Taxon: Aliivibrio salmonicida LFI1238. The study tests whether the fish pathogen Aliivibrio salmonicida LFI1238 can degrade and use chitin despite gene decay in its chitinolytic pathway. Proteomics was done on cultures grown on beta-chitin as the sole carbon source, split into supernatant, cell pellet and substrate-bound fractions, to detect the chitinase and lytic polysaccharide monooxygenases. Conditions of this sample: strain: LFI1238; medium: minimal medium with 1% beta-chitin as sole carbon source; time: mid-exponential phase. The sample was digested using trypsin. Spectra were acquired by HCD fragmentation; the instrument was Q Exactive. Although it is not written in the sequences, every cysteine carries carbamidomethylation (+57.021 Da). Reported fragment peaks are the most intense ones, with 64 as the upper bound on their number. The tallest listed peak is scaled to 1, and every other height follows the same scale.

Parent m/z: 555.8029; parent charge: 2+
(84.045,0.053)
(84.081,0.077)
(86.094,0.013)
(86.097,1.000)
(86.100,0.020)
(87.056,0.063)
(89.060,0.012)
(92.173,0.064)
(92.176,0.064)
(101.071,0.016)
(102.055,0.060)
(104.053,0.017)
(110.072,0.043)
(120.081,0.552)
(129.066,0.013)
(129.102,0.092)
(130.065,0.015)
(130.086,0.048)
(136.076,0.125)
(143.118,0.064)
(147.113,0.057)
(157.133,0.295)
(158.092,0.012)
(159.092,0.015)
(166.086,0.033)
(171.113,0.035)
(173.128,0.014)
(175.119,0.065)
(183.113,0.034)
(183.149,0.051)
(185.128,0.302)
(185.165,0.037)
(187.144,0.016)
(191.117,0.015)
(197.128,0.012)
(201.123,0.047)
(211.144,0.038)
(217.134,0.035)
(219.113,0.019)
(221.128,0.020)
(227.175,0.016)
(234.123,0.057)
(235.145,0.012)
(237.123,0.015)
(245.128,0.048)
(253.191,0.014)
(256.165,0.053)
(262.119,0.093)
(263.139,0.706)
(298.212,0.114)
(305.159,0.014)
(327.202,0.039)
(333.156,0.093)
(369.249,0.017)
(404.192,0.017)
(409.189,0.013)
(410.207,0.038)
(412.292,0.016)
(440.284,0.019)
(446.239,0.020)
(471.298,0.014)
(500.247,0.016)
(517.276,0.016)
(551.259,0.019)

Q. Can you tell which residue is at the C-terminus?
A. F, that is, phenylalanine.

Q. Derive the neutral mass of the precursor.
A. 1109.591 Da. Working: subtract the proton mass 1.00728 from the m/z, then multiply by 2.

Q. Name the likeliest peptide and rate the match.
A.
#1 ALLAAFNFPF 0.99

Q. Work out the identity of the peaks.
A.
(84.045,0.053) [n/a]
(84.081,0.077) [n/a]
(86.094,0.013) [n/a]
(86.097,1.000) [L/I immonium]
(86.100,0.020) [n/a]
(87.056,0.063) [N immonium]
(89.060,0.012) [n/a]
(92.173,0.064) [n/a]
(92.176,0.064) [n/a]
(101.071,0.016) [n/a]
(102.055,0.060) [n/a]
(104.053,0.017) [n/a]
(110.072,0.043) [n/a]
(120.081,0.552) [F immonium]
(129.066,0.013) [n/a]
(129.102,0.092) [n/a]
(130.065,0.015) [n/a]
(130.086,0.048) [n/a]
(136.076,0.125) [n/a]
(143.118,0.064) [n/a]
(147.113,0.057) [n/a]
(157.133,0.295) [a(2)]
(158.092,0.012) [n/a]
(159.092,0.015) [n/a]
(166.086,0.033) [y(1)]
(171.113,0.035) [n/a]
(173.128,0.014) [n/a]
(175.119,0.065) [n/a]
(183.113,0.034) [n/a]
(183.149,0.051) [n/a]
(185.128,0.302) [b(2)]
(185.165,0.037) [n/a]
(187.144,0.016) [n/a]
(191.117,0.015) [internal AF-28]
(197.128,0.012) [n/a]
(201.123,0.047) [n/a]
(211.144,0.038) [n/a]
(217.134,0.035) [n/a]
(219.113,0.019) [internal AF]
(221.128,0.020) [n/a]
(227.175,0.016) [internal LL]
(234.123,0.057) [internal FN-28]
(235.145,0.012) [n/a]
(237.123,0.015) [n/a]
(245.128,0.048) [y(2)-18]
(253.191,0.014) [n/a]
(256.165,0.053) [internal LAA]
(262.119,0.093) [internal FN]
(263.139,0.706) [y(2)]
(298.212,0.114) [b(3)]
(305.159,0.014) [n/a]
(327.202,0.039) [n/a]
(333.156,0.093) [internal AFN]
(369.249,0.017) [b(4)]
(404.192,0.017) [internal AAFN]
(409.189,0.013) [internal FNF]
(410.207,0.038) [y(3)]
(412.292,0.016) [a(5)]
(440.284,0.019) [b(5)]
(446.239,0.020) [n/a]
(471.298,0.014) [n/a]
(500.247,0.016) [n/a]
(517.276,0.016) [n/a]
(551.259,0.019) [n/a]